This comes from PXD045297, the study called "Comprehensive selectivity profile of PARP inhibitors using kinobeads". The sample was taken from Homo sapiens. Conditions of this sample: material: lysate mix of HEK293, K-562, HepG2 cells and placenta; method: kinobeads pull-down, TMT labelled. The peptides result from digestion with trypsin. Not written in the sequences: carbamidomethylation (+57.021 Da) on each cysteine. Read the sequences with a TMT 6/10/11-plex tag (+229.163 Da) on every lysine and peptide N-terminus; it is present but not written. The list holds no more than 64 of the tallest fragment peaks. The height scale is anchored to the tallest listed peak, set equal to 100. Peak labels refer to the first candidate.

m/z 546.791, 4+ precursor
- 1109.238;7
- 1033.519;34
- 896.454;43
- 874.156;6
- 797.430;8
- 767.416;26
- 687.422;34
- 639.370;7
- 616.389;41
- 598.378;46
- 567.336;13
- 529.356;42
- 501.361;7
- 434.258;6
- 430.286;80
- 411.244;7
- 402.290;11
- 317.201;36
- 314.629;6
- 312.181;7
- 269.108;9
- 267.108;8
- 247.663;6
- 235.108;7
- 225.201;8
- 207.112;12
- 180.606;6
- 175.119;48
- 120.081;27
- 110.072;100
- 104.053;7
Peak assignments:
m/z 175.119: y1 +R
m/z 312.181: y2 +H
m/z 411.244: y3 +V
m/z 567.336: y5 +GV
m/z 767.416: y7 +EA
m/z 896.454: y8 +E
m/z 1033.519: y9 +H
m/z 317.201: b1 +S
m/z 430.286: b2 +L
m/z 529.356: b3 +V
m/z 616.389: b4 +S
m/z 687.422: b5 +A
m/z 598.378: b4-H2O
m/z 402.290: a2
m/z 501.361: a3
m/z 207.112: int(SF-CO)
m/z 235.108: int(SF)
m/z 267.108: int(HE)
m/z 269.108: int(MH)
m/z 104.053: M immonium
m/z 110.072: H immonium
m/z 120.081: F immonium
Candidate: SLVSAVSFMHEEAGVVHR [99%]
Modifications: only the fixed ones | Explained intensity: 91% | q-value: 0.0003 | Taxon: Homo sapiens | Precursor neutral mass: 2183.135 Da | Order not fixed by the main ion series: V6-M9, E12-A13, G14-V15